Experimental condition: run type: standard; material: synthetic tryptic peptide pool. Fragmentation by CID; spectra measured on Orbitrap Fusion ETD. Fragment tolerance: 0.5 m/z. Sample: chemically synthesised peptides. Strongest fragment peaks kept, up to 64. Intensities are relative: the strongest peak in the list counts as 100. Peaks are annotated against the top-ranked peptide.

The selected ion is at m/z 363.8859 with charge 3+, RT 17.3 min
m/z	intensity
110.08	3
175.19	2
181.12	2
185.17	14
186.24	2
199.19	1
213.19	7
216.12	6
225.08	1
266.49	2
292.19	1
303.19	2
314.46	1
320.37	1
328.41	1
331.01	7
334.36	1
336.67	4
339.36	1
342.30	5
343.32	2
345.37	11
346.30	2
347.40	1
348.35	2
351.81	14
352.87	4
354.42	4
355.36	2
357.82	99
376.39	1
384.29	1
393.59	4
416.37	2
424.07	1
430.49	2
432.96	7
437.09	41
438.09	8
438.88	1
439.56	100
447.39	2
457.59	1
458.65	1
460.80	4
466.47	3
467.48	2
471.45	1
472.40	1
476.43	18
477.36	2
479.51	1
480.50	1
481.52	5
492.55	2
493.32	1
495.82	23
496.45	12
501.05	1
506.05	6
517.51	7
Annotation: [(439.56, "y(7)++"), (495.82, "y(8)++ +I"), (213.19, "b(2) +VI"), (185.17, "a(2)")]
Best match: VIYRTVNPK [95%]
Modified residues: none; Precursor mass error: +1.5 ppm; Cleavages seen: 2 of 8; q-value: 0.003; Order not fixed by the main ion series: Y3-K9